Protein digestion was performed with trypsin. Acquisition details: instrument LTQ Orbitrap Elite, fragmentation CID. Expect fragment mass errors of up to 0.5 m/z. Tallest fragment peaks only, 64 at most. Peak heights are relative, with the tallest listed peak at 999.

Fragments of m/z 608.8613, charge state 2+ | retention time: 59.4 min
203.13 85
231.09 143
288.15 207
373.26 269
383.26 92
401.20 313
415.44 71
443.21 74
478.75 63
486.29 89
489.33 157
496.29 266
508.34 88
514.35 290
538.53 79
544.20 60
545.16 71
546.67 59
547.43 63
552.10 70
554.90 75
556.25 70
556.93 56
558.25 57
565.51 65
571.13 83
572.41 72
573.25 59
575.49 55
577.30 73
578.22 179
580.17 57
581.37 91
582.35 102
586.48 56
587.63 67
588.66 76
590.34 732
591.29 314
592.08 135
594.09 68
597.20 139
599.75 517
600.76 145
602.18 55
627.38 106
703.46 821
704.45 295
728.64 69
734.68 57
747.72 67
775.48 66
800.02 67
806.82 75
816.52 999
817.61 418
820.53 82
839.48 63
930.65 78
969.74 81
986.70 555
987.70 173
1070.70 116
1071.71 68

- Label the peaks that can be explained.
  y4+: 489.33
y5+ +T: 590.34
y6+ +I: 703.46
y7+ +I: 816.52
y9+ +GL: 986.70
b2+ +TE: 231.09
b3+ +G: 288.15
b4+ +L: 401.20
b5+ +I: 514.35
b6+ +I: 627.38
b10+: 1070.70
y5-H2O+: 572.41
b4-H2O+: 383.26
b5-H2O+: 496.29
b8-NH3+: 839.48
a2+: 203.13
a4+: 373.26
a5+: 486.29
precursor-H2O++: 599.75
y5+ M+1: 591.29
y6+ M+1: 704.45
y7+ M+1: 817.61
y9+ M+1: 987.70
b10+ M+1: 1071.71

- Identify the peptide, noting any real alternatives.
  #1 TEGLIITQLTK - 99%

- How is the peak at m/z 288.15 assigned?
  Assignment for m/z 288.15: b3+, i.e. the first 3 residues (TEG), charge 1+.

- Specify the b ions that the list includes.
  b2, b3, b4, b5, b6 and b10.